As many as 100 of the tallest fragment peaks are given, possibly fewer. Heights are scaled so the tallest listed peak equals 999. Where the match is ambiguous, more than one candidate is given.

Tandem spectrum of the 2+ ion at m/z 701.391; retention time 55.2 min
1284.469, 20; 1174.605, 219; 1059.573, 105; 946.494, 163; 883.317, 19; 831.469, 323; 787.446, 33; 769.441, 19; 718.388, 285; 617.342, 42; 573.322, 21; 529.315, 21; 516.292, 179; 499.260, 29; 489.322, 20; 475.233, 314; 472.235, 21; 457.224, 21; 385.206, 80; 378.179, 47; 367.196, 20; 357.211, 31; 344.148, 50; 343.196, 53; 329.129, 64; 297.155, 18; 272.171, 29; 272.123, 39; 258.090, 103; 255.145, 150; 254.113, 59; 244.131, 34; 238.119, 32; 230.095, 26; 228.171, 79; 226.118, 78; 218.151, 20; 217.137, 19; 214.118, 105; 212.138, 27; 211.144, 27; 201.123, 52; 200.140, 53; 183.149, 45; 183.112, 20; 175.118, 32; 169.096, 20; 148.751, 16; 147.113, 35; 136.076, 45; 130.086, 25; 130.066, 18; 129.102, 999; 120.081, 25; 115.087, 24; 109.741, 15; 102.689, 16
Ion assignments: F immonium 120.08, y1 175.12, b2-NH3 211.14, b2 228.17, y2-NH3 255.15, y2 272.17, b3 343.20, internal KDL 357.21, y4-NH3 499.26, y4 516.29, y5 617.34, y6 718.39, y7 831.47, y8 946.49, y9 1059.57, y10 1174.61
First choice: VKDLDITTPFPR (99%)
PTMs: none
Intensity explained: 40%
From protein: Aspartate--tRNA(Asp/Asn) ligase (aspS, A0A0B6A969)
Organism: Priestia megaterium
Precursor neutral mass: 1400.767 Da

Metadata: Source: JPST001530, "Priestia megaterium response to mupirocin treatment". The analysed material came from Priestia megaterium NBRC 15308 = ATCC 14581. The sample: strain: NBRC 15308 (ATCC 14581). The enzyme used for digestion was trypsin. Acquisition instrument: Q Exactive.